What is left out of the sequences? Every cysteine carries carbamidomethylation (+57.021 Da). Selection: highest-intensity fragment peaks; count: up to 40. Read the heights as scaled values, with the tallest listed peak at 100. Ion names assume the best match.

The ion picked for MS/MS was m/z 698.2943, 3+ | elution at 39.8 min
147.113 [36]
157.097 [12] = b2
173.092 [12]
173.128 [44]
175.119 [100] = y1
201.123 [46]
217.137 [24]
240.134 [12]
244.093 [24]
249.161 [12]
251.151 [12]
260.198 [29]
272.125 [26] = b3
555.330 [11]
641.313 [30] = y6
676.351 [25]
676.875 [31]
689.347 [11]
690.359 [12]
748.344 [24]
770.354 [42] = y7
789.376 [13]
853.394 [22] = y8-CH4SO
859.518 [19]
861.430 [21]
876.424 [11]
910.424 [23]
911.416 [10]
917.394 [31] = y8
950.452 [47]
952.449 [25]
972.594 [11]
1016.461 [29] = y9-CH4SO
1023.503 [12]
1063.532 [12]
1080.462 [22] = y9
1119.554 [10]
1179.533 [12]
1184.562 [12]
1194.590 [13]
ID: VGDFNESTYYM[Oxidation]EGNTGHR 90%
Modified residues: oxidation on M11; Formula: C88H125N25O33S; Calculated monoisotopic mass: 2091.8592 Da; Intensity explained: 34%; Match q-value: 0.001; Protein match: Beta-ureidopropionase (DPMN_001585, A0A9D4RQZ1); Protein positions: 201-218; Order not fixed by the main ion series: V1-G2, F4-Y9, G13-H17

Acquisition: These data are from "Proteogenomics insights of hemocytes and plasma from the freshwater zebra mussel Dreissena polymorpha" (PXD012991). The sample was taken from Dreissena polymorpha. The digesting enzyme was trypsin. The mass spectrometer used for acquisition was Q Exactive.